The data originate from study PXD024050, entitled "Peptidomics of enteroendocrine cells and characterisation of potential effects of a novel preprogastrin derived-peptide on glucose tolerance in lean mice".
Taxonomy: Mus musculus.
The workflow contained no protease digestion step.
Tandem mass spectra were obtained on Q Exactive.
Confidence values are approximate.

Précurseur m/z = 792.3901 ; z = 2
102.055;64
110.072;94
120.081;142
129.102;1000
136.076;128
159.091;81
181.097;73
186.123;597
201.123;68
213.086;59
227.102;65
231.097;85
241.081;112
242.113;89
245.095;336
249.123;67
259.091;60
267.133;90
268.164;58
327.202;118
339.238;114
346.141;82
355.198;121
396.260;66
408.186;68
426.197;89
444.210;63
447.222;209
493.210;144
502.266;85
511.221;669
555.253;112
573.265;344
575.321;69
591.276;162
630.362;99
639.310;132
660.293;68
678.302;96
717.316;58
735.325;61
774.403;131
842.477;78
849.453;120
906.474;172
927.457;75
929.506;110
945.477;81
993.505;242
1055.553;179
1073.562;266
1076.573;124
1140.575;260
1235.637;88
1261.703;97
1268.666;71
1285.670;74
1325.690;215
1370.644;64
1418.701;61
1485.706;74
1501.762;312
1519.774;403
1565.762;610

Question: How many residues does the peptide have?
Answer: Number of residues: 14.

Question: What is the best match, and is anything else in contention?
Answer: EEGKFSGPLKPM[Oxidation]TF (0.99)

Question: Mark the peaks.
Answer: a1 102.055 | immonium F 120.081 | int(GK) 186.123 | a2 231.097 | b2-H2O 241.081 | int(SGP) 242.113 | int(PM[Oxidation]) 245.095 | y2-H2O 249.123 | b2 259.091 | y2 267.133 | int(GPL) 268.164 | int(PLK) 339.238 | int(PM[Oxidation]T) 346.141 | int(SGPL) 355.198 | int(GPLK) 396.260 | b8-NH3²⁺ 408.186 | b4-H2O 426.197 | b4 444.210 | y4-CH4SO 447.222 | y4-H2O 493.210 | y4 511.221 | b5-H2O 573.265 | y5-CH4SO 575.321 | b5 591.276 | y5 639.310 | b6-H2O 660.293 | b6 678.302 | b7-H2O 717.316 | b7 735.325 | y8-CH4SO 842.477 | y7 849.453 | y8 906.474 | b9-H2O 927.457 | y9-CH4SO 929.506 | y9 993.505 | b10-H2O 1055.553 | b10 1073.562 | y10-CH4SO 1076.573 | y10 1140.575 | y11 1268.666 | y12 1325.690 | b13 1418.701

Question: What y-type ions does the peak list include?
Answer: y2, y4, y5, y7, y8, y9, y10, y11 and y12.

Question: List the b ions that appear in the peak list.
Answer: b2, b4, b5, b6, b7, b10 and b13.

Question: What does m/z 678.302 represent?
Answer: The ion at m/z 678.302 is b6, corresponding to the first 6 residues (EEGKFS), charge 1+.